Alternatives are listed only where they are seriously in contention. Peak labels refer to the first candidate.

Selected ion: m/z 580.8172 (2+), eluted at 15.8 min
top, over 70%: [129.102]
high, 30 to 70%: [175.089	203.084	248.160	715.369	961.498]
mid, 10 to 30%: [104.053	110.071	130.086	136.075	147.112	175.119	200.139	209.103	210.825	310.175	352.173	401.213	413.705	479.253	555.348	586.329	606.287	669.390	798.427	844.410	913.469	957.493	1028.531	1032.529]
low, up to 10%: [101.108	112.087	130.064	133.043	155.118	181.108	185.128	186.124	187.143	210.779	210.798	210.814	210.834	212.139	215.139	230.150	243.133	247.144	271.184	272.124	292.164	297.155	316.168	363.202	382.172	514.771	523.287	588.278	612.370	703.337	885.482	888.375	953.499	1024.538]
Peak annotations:
ion	m/z
y1+	147.112
y2+	248.160
y5+	555.348
y6+	612.370
y7+	669.390
y8+	798.427
y9+	961.498
y10+	1032.529
b2+	200.139
b3+	363.202
b6+	606.287
b7+	703.337
b7++	352.173
b9+	913.469
y1-H2O+	129.102
y1-NH3+	130.086
y2-H2O+	230.150
b6-H2O+	588.278
a1+	101.108
a9+	885.482
Y immonium	136.075
Top candidate: KAYEGGPPITK
Confidence: confident, 99%
Mods: none | Monoisotopic mass: 1159.6237 Da | Mass error: -3.3 ppm | Matched intensity: 45% | From protein: Uncharacterized protein LOC116306425 isoform X1 (LOC116306425, A0A6P8IYU9) | Neutral mass: 1159.620 Da
Likely co-fragmented peptide: MALEEGKPER (2+, m/z 580.29): y1+ 175.119, b2+ 203.084, b3+ 316.168, y3+ 401.213, y5+ 586.329, y6+ 715.369, y7+ 844.410, y8+ 957.493, y9+ 1028.531

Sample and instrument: Taxonomy: Actinia fragacea. Sample conditions: material: nematocysts; extract: SDT buffer protein extract, trypsin digest. Proteolysis: trypsin. Data were collected on Q Exactive HF.